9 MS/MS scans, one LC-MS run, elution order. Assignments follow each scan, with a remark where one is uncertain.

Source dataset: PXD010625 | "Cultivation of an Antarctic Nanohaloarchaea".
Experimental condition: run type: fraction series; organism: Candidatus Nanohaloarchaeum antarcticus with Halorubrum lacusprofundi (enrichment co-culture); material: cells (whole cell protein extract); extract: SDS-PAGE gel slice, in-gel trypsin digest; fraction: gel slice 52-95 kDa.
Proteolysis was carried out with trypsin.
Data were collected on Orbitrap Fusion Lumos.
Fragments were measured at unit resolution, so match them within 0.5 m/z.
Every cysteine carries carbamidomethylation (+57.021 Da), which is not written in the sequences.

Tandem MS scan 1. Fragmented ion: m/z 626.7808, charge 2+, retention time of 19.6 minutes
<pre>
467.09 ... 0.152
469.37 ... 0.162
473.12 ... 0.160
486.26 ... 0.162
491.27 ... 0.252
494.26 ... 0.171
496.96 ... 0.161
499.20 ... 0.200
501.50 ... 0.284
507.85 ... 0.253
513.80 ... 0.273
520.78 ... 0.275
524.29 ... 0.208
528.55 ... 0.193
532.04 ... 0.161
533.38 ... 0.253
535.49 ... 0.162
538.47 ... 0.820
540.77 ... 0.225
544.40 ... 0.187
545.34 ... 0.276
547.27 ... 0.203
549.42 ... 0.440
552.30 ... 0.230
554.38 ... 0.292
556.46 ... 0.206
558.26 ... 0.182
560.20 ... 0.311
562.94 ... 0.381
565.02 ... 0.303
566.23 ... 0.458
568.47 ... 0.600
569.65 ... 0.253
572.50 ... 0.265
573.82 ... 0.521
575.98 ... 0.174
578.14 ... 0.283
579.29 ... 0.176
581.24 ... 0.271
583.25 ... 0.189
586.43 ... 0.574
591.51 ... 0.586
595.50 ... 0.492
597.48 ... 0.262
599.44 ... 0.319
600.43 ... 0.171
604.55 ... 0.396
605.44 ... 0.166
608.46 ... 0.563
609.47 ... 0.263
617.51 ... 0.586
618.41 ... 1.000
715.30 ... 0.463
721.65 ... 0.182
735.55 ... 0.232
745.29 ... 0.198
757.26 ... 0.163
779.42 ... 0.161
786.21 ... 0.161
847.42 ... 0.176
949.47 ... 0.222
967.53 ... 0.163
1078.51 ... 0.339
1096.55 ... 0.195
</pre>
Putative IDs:
1. REGQEDAYER | good, 90%
PTMs: none
Chemical formula: C50H77N17O21
Calculated monoisotopic mass: 1251.5480 Da
Cleavages seen: 6 of 9
Order taken from the database: G3-D6
Marked peaks:
467.09 → y3
538.47 → y4
967.53 → y8
1096.55 → y9
715.30 → b6
786.21 → b7
949.47 → b8
1078.51 → b9
583.25 → b5-NH3
617.51 → parent-H2O(2+)

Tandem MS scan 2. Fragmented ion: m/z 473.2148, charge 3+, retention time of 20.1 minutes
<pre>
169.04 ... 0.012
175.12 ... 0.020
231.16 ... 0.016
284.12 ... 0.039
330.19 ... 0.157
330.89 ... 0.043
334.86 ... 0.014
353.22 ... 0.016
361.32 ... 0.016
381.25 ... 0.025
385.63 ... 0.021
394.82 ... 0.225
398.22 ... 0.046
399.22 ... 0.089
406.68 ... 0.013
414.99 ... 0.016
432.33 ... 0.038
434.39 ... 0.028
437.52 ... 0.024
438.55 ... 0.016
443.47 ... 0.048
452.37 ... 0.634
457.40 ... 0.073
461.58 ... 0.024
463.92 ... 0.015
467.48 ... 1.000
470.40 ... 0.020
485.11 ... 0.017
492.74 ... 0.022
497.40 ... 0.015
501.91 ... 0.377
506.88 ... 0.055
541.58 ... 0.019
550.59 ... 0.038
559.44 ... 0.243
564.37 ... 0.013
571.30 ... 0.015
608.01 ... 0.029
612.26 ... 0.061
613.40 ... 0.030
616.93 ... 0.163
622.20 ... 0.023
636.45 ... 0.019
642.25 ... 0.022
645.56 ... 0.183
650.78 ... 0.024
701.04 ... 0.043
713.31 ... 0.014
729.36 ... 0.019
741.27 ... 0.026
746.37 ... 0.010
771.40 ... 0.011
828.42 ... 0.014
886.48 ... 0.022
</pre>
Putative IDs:
1. QGDDVDEARAGER | firm, 99%
PTMs: none
Chemical formula: C54H88N20O25
Calculated monoisotopic mass: 1416.6229 Da
Cleavages seen: 9 of 12
Order taken from the database: A8-R9, A10-E12
Marked peaks:
175.12 → y1
432.33 → y4
330.19 → y6(2+)
394.82 → y7(2+)
452.37 → y8(2+)
501.91 → y9(2+)
559.44 → y10(2+)
616.93 → y11(2+)
645.56 → y12(2+)
622.20 → b12(2+)
284.12 → b3-NH3
398.22 → b4-H2O
399.22 → b4-NH3
612.26 → b6-H2O
741.27 → b7-H2O
467.48 → parent-H2O(3+)
613.40 → b6-H2O isotope

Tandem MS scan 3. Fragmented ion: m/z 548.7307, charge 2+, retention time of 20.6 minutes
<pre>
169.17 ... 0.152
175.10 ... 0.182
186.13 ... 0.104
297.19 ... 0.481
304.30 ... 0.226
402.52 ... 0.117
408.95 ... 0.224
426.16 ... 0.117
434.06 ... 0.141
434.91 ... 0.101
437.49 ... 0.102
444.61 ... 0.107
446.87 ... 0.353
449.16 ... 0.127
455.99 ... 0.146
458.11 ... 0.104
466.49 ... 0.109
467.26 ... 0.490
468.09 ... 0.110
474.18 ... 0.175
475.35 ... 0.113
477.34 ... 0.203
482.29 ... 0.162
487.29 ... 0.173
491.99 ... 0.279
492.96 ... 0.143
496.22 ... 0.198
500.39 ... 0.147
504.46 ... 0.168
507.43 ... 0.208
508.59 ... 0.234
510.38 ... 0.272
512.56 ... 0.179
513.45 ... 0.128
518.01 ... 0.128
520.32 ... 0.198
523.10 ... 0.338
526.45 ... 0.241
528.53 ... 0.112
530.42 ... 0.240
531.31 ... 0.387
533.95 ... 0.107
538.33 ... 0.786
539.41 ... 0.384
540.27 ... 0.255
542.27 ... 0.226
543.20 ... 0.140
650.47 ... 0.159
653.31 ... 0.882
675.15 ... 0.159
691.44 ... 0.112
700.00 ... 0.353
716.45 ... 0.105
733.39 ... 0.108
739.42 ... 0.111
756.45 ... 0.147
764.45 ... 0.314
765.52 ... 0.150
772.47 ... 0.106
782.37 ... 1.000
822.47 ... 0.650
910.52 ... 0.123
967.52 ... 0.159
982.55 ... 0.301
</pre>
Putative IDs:
1. EGQEDAYER | firm, 99%
PTMs: none
Chemical formula: C44H65N13O20
Calculated monoisotopic mass: 1095.4469 Da
Cleavages seen: 8 of 8
Order taken from the database: none
Marked peaks:
175.10 → y1
304.30 → y2
467.26 → y3
538.33 → y4
653.31 → y5
782.37 → y6
910.52 → y7
967.52 → y8
520.32 → y4-H2O
169.17 → b2-H2O
297.19 → b3-H2O
426.16 → b4-H2O
468.09 → y3 isotope

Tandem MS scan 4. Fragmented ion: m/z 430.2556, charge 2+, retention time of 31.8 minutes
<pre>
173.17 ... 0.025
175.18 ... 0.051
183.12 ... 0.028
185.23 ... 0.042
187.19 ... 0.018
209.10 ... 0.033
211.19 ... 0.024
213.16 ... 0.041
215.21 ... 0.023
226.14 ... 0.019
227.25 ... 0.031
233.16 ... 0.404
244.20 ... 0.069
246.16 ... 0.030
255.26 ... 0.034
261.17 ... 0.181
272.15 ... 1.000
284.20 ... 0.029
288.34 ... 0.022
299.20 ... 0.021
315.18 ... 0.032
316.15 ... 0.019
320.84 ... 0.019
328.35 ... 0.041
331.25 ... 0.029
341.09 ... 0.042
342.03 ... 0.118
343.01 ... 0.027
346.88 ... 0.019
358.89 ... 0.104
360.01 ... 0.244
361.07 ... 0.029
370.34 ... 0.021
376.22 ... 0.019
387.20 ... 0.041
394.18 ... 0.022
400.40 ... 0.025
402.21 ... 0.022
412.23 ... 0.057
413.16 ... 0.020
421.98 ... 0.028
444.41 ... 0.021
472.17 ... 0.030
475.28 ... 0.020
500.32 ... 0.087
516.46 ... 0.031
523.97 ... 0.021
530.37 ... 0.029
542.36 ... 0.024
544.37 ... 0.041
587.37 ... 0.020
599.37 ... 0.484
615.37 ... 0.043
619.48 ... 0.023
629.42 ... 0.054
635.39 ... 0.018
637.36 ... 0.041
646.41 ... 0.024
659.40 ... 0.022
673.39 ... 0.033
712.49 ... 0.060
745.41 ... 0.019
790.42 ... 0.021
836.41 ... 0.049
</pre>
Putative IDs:
1. FIVIDPR | good, 95%
PTMs: none
Chemical formula: C41H66N10O10
Calculated monoisotopic mass: 858.4963 Da
Cleavages seen: 6 of 6
Order taken from the database: none
Marked peaks:
175.18 → y1
272.15 → y2
387.20 → y3
500.32 → y4
599.37 → y5
712.49 → y6
261.17 → b2
233.16 → a2

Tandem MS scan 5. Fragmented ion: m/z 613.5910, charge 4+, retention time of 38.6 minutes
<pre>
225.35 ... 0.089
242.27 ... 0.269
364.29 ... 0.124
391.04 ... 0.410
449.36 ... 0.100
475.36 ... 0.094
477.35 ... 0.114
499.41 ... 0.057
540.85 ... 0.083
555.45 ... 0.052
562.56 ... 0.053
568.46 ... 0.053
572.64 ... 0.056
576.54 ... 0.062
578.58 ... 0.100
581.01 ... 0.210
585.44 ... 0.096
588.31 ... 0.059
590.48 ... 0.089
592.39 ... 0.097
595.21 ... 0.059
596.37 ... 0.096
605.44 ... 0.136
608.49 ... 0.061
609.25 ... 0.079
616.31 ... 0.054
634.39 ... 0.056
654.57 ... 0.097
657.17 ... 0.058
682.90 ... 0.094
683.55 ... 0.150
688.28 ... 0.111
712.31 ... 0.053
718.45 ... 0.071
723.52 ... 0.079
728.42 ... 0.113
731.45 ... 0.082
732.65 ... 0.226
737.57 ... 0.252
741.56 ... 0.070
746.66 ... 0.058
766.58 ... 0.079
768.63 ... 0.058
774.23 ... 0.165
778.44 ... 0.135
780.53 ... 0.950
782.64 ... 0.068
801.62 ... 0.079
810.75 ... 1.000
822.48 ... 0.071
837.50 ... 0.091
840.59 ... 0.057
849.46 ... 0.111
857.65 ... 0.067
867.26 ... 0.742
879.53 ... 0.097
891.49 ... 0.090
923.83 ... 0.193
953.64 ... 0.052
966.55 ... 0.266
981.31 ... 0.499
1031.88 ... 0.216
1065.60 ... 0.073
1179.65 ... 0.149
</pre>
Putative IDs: none found

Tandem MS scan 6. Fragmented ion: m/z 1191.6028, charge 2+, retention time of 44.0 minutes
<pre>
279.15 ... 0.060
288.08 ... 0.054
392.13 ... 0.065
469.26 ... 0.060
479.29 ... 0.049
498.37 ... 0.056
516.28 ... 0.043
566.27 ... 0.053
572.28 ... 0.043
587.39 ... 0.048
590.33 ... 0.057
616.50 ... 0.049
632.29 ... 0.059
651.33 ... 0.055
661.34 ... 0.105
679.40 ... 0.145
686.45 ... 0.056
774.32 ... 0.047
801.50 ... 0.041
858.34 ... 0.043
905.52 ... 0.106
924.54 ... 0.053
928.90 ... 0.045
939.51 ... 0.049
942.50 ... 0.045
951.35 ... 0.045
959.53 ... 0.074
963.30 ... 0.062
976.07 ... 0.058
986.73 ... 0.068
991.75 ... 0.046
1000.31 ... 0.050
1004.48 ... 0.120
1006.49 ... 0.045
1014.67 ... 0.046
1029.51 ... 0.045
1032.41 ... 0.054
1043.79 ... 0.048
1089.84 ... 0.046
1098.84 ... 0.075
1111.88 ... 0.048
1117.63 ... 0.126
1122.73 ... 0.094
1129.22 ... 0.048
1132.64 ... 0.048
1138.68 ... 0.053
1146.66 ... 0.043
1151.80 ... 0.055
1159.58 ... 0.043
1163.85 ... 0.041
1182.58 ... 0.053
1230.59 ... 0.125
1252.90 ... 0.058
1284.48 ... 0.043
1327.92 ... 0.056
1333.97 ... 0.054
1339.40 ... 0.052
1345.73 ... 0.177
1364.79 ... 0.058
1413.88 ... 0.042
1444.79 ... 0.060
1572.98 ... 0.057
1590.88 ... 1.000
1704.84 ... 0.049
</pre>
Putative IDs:
1. DYLSEAIPELEYGTDVIIDVK | firm, 99%
PTMs: none
Chemical formula: C108H168N22O38
Calculated monoisotopic mass: 2381.1890 Da
Cleavages seen: 11 of 20
Order taken from the database: D1-Y2, E5-A6, P8-E9, L10-E11, G13-T14, I17-K21
Marked peaks:
587.39 → y5
686.45 → y6
801.50 → y7
959.53 → y9
1122.73 → y10
1364.79 → y12
1590.88 → y14
279.15 → b2
392.13 → b3
479.29 → b4
679.40 → b6
942.50 → y9-NH3
1572.98 → y14-H2O
590.33 → b5-H2O
661.34 → b6-H2O
774.32 → b7-H2O
651.33 → a6

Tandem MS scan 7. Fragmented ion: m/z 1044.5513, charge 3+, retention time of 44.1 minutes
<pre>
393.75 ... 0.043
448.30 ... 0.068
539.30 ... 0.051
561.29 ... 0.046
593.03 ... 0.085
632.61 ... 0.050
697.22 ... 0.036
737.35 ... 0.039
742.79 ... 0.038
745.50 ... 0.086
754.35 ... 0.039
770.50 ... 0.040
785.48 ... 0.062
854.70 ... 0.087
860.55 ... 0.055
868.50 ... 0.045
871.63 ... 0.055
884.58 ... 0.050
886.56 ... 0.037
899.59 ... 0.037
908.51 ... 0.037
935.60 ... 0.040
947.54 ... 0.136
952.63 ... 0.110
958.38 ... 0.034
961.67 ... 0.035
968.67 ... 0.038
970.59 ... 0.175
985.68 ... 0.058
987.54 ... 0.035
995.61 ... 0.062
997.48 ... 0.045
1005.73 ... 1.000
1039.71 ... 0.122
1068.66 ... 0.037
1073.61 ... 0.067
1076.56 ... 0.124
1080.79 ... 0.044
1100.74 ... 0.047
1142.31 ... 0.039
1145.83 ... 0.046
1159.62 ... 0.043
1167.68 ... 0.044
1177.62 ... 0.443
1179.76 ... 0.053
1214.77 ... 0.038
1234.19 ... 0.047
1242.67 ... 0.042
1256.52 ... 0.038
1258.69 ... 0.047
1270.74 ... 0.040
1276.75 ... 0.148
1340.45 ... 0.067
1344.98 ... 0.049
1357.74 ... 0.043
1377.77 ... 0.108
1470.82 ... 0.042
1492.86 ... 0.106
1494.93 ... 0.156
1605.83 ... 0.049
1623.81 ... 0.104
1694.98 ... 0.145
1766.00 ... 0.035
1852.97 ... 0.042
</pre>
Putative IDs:
1. VSKNVELTVPVLSAAMDTVTESDLAIAMAR | firm, 99%
PTMs: none
Chemical formula: C134H231N35O46S2
Calculated monoisotopic mass: 3130.6254 Da
Cleavages seen: 17 of 29
Order taken from the database: V1-L7, P10-L12, L24-A25, A27-R30
Marked peaks:
448.30 → y4
561.29 → y5
745.50 → y7
860.55 → y8
947.54 → y9
1076.56 → y10
1177.62 → y11
1276.75 → y12
1377.77 → y13
1492.86 → y14
1623.81 → y15
1694.98 → y16
1766.00 → y17
1852.97 → y18
770.50 → b7
871.63 → b8
970.59 → b9
1159.62 → y11-H2O
1258.69 → y12-H2O
1605.83 → y15-H2O
1005.73 → y29-H2O(3+)
952.63 → b9-H2O
1039.71 → a10

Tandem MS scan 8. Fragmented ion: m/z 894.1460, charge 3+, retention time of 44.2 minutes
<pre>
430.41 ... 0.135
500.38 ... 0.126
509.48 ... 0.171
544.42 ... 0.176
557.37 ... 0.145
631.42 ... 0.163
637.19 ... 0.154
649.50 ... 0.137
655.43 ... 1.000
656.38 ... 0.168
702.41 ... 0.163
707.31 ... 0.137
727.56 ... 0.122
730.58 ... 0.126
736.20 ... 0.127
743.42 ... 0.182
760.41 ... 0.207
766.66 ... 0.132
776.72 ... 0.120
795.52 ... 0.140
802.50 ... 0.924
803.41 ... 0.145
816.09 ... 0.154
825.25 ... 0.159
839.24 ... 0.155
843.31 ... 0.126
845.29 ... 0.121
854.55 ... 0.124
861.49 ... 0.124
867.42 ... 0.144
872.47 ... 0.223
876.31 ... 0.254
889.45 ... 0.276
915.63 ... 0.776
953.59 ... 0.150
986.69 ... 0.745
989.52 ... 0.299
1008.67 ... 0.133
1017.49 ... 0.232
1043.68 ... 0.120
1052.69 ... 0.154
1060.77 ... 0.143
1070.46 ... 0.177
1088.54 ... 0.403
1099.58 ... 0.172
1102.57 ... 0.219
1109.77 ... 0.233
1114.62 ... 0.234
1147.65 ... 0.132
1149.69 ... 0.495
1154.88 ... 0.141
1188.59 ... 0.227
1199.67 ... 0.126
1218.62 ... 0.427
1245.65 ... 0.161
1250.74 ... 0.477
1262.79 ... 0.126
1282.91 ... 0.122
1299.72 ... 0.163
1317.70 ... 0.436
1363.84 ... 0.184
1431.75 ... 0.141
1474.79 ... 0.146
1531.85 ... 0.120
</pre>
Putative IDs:
1. GFKLADQEVDDVLTYALFPQIGLK | good, 90%
PTMs: none
Chemical formula: C125H194N28O37
Calculated monoisotopic mass: 2679.4160 Da
Cleavages seen: 11 of 23
Order taken from the database: G1-Q7, V9-D11, P19-Q20, I21-K24
Marked peaks:
430.41 → y4
655.43 → y6
802.50 → y7
915.63 → y8
986.69 → y9
1149.69 → y10
1250.74 → y11
1363.84 → y12
760.41 → b7
889.45 → b8
1218.62 → b11
1317.70 → b12
1531.85 → b14
766.66 → b14(2+)
743.42 → b7-NH3
872.47 → b8-NH3
861.49 → a8
656.38 → y6 isotope
803.41 → y7 isotope

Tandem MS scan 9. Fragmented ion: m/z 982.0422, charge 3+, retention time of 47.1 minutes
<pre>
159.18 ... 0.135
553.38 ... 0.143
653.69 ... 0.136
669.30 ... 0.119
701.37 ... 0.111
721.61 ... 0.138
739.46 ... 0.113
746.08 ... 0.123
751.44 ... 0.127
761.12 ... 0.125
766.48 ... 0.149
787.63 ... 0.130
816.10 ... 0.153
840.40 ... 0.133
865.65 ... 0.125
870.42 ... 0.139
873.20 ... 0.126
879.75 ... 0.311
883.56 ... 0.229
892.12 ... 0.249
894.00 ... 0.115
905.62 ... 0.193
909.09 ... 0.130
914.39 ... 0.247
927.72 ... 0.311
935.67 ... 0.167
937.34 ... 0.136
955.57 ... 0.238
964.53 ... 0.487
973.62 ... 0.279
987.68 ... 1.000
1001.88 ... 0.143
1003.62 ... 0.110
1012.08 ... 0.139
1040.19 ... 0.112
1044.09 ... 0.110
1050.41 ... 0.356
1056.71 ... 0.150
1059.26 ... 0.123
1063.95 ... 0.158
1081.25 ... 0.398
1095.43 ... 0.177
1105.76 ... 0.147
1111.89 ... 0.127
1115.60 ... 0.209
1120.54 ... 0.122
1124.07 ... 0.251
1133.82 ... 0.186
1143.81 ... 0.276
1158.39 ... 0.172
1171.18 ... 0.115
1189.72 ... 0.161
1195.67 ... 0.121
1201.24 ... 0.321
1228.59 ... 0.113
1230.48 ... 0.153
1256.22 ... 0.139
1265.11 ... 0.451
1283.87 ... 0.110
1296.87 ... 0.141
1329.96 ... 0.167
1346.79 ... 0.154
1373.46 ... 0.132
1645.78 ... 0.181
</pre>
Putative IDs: unknown